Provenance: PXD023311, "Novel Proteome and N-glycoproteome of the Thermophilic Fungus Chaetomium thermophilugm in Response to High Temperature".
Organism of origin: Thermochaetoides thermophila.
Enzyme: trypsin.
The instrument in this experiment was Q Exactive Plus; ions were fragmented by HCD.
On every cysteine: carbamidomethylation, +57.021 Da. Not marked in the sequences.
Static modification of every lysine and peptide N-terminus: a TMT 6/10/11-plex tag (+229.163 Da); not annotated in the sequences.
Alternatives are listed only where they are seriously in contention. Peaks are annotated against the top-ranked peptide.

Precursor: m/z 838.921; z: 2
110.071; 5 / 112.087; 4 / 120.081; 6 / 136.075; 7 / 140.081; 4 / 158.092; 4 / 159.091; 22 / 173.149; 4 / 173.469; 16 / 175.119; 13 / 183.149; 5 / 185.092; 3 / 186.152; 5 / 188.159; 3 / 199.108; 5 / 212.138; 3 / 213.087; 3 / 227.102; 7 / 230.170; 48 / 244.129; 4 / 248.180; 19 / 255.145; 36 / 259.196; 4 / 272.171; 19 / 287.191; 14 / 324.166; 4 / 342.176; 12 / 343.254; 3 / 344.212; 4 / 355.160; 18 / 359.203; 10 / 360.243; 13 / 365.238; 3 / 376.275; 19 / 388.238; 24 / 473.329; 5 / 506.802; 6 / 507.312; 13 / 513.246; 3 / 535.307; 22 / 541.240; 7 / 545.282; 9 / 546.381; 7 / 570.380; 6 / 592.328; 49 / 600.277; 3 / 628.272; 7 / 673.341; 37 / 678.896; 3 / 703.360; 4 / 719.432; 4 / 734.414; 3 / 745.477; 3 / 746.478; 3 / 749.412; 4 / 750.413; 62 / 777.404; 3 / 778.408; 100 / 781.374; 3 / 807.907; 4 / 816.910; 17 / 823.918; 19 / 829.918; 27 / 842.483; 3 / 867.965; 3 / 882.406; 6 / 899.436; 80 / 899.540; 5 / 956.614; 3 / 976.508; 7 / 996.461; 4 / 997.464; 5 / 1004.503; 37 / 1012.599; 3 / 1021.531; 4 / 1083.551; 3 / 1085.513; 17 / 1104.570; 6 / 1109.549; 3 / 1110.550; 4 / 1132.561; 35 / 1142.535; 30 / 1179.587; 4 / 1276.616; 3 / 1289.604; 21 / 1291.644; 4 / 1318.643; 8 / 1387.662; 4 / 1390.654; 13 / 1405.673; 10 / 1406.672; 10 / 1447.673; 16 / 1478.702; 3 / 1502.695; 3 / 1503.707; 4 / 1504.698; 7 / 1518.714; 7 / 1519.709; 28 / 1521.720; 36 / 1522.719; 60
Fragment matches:
mz,ion
175.12,y_1 +R
272.17,y_2 +P
359.20,y_3 +S
545.28,y_4 +W
673.34,y_5 +Q
899.44,y_7 +PE
1085.51,y_8 +W
1142.54,y_9 +G
1289.60,y_10 +F
1390.65,y_11 +T
287.19,b_1 +G
388.24,b_2 +T
535.31,b_3 +F
592.33,b_4 +G
778.41,b_5 +W
1004.50,b_7 +PE
1132.56,b_8 +Q
1318.64,b_9 +W
1405.67,b_10 +S
158.09,y_1-17
255.15,y_2-17
342.18,y_3-17
882.41,y_7-17
1387.66,b_10-18
259.20,a_1
360.24,a_2
507.31,a_3
750.41,a_5
976.51,a_7
1104.57,a_8
829.92,prec-18^2+
185.09,internal SP
199.11,internal PE-28
227.10,internal PE
355.16,internal PEQ
541.24,internal WPEQ
628.27,internal PEQWS
112.09,immonium R-17
120.08,immonium F
159.09,immonium W
230.17,whole tag
1406.67,b_10 M+1
Match: GTFGWPEQWSPR, almost certain, 99%
PTMs: only the fixed ones; Monoisotopic mass: 1675.8310 Da; Bonds covered: 10 of 11; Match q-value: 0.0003; Precursor neutral mass: 1675.827 Da